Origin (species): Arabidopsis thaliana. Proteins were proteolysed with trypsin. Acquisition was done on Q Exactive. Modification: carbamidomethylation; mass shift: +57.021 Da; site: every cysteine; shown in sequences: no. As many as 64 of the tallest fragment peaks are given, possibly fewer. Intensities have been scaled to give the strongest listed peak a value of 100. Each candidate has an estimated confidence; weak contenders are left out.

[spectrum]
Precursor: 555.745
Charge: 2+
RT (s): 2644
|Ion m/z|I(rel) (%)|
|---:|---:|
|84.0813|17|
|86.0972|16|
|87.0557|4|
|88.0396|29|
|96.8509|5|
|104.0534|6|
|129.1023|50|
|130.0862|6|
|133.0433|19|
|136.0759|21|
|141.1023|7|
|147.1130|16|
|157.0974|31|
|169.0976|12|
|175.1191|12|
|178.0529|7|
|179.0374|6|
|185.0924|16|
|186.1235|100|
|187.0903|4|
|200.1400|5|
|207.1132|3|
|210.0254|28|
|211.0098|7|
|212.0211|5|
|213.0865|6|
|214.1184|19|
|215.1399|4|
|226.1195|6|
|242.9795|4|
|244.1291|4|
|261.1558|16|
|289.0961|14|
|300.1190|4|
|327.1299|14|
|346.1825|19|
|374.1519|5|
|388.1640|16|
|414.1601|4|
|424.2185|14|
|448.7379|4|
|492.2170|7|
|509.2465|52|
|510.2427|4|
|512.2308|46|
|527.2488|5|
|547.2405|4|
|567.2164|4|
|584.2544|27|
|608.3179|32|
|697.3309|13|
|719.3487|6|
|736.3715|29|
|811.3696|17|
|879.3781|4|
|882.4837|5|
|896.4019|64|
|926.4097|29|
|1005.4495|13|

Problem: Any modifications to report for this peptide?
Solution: No, none.

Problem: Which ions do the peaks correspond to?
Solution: y1 (147.1130), y2 (261.1558), y3 (424.2185), y4 (584.2544), y5 (697.3309), y6 (811.3696), y7 (926.4097), y8++ (512.2308), b2 (185.0924), b3 (300.1190), b4 (414.1601), b5 (527.2488), y1-H2O (129.1023), y1-NH3 (130.0862), y2-NH3 (244.1291), y4-NH3 (567.2164), y8-H2O (1005.4495), a2 (157.0974), prec-NH3++ (547.2405), internal PDN (327.1299), internal NLC (388.1640), imm(K-NH3) (84.0813), imm(L/I) (86.0972), imm(N) (87.0557), imm(D) (88.0396), imm(C(cam)) (133.0433), imm(Y) (136.0759)

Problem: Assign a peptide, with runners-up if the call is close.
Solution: SPDNLCYNK
Assignment confidence: 90%
Looks chimeric with: NVCQVYGNR, 2+, precursor 555.26. Ions: y1 (175.1191), b2 (214.1184), y3 (346.1825), b3 (374.1519), y4 (509.2465), y5 (608.3179), y6 (736.3715), y7 (896.4019)